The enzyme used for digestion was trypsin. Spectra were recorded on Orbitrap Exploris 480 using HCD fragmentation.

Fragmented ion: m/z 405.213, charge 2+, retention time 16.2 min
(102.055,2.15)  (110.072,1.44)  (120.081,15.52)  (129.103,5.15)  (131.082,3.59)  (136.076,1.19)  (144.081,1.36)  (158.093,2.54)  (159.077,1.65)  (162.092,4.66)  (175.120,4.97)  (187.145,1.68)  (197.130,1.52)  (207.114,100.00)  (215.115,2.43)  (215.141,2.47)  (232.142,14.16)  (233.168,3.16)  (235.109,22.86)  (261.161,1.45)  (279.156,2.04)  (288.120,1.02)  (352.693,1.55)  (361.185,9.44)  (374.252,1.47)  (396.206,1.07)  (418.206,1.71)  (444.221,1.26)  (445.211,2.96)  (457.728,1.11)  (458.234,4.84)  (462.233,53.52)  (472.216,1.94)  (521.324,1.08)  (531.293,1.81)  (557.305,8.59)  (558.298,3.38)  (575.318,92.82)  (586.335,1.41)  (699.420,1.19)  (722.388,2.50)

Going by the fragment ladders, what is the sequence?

The 2+ precursor at m/z 405.213 corresponds to a neutral mass of 808.411 Da.

y ladder, starting at 19.018 for water plus a proton, read from the C-terminus:
y1 175.120: +156.102 = R
y2 232.142: +57.022 = G
y3 361.185: +129.043 = E
y4 462.233: +101.048 = T
y5 575.318: +113.085 = L/I
y6 722.388: +147.070 = F
Spacing between the final y ion and MH+: 87.03 = S

The peptide in the match is SFLTEGR, at 808.408 Da by calculation. Telling L from I takes more than these masses.

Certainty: 0.99
What each peak is: 102.055 -> imm E, 120.081 -> imm F, 158.093 -> y1-NH3, 175.120 -> y1, 187.145 -> LT-CO internal, 197.130 -> LT-H2O internal, 207.114 -> a2, 215.115 -> y2-NH3, 215.141 -> LT internal, 232.142 -> y2, 233.168 -> FL-CO internal, 235.109 -> b2, 261.161 -> FL internal, 279.156 -> y5-H2O(2+), 288.120 -> TEG internal, 352.693 -> y6-H2O(2+), 361.185 -> y3, 396.206 -> prec-H2O(2+), 444.221 -> y4-H2O, 445.211 -> y4-NH3, 462.233 -> y4, 557.305 -> y5-H2O, 575.318 -> y5, 722.388 -> y6